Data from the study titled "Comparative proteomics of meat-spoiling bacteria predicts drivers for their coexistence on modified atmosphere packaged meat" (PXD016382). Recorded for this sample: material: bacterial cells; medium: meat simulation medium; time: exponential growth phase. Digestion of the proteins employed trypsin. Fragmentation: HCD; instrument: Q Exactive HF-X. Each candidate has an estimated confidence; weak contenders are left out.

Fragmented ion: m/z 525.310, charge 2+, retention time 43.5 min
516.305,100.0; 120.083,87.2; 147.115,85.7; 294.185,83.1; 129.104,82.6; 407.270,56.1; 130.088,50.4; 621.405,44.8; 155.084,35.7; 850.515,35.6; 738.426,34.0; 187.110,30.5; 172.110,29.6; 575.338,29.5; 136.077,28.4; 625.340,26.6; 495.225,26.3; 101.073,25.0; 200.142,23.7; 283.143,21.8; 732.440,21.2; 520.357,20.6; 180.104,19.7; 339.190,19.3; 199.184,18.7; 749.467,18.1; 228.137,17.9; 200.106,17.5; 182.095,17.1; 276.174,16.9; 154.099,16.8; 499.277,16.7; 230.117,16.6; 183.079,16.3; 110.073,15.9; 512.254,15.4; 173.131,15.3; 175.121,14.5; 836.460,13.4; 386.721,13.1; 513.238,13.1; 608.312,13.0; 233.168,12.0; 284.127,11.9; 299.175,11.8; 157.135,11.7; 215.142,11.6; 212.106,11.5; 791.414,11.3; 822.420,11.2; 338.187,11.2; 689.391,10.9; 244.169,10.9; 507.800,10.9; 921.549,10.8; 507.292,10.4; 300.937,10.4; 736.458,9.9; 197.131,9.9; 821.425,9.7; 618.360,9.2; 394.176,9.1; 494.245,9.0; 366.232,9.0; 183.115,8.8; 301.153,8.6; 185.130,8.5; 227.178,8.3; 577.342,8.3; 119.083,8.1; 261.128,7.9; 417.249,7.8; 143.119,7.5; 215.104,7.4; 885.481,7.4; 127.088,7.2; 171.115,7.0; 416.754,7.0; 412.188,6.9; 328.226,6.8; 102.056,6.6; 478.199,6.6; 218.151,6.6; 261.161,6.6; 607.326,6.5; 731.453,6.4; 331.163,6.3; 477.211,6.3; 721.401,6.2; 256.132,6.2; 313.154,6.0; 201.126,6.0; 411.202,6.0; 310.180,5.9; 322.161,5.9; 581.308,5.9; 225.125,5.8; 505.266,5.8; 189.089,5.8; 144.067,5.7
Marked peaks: y(1) at 147.115 | y(2) at 294.185 | y(3) at 407.270 | y(4) at 520.357 | y(5) at 621.405 | y(6) at 749.467 | y(7) at 850.515 | y(8) at 921.549 | b(2) at 200.106 | b(3) at 301.153 | y(1)-H2O at 129.104 | y(1)-NH3 at 130.088 | y(2)-H2O at 276.174 | y(6)-H2O at 731.453 | y(6)-NH3 at 732.440 | y(6)-H2O++ at 366.232 | y(7)-H2O++ at 416.754 | y(7)-NH3++ at 417.249 | b(2)-H2O at 182.095 | b(2)-NH3 at 183.079 | b(3)-H2O at 283.143 | b(3)-NH3 at 284.127 | b(4)-H2O at 411.202 | b(4)-NH3 at 412.188 | b(5)-H2O at 512.254 | b(5)-NH3 at 513.238 | b(6)-H2O at 625.340 | b(7)-H2O at 738.426 | a(1) at 101.073 | a(2) at 172.110 | precursor-H2O++ at 516.305 | TI-H2O internal at 197.131 | IL-CO internal at 199.184 | TQ-H2O internal at 212.106 | TI internal at 215.142 | IL internal at 227.178 | TQ internal at 230.117 | LF-CO internal at 233.168 | LF internal at 261.161 | TQT-H2O internal at 313.154 | TIL internal at 328.226 | TQT internal at 331.163 | immonium F at 120.083
Peptide call: QATQTILFK 0.99
Modifications: none
Share of listed intensity explained: 62%
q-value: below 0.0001
Order not shown by the fragments: none